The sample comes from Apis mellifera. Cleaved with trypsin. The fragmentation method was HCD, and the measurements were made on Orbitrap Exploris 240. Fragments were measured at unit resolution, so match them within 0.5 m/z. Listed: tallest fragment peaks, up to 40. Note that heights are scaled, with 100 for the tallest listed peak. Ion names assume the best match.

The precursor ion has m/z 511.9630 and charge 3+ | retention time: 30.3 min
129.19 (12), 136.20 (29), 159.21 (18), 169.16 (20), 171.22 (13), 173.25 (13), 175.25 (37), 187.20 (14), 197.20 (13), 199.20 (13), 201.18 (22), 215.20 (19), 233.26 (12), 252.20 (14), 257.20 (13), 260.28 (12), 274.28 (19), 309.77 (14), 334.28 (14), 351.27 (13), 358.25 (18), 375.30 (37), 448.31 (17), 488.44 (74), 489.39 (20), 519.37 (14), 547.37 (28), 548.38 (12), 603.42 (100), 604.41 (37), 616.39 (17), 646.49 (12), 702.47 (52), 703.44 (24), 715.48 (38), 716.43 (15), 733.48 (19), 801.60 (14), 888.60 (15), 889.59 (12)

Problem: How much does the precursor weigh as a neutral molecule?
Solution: The m/z less the proton mass (1.00728), all multiplied by 3, is 1532.867 Da.

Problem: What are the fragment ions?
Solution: 169.16 (a2), 175.25 (y1), 197.20 (b2), 257.20 (y2-NH3), 274.28 (y2), 358.25 (y3-NH3 or b7-H2O++), 375.30 (y3), 488.44 (y4), 489.39 (y4 isotope), 519.37 (a5), 547.37 (b5), 548.38 (b5 isotope), 603.42 (y5), 604.41 (y5 isotope), 646.49 (b6), 702.47 (y6), 703.44 (y6 isotope), 715.48 (b7-H2O), 716.43 (b7-H2O isotope), 733.48 (b7), 801.60 (y7), 888.60 (y8)

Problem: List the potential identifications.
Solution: VPVHNVSVVDLTVR - high, 99%

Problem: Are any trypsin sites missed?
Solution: No, none.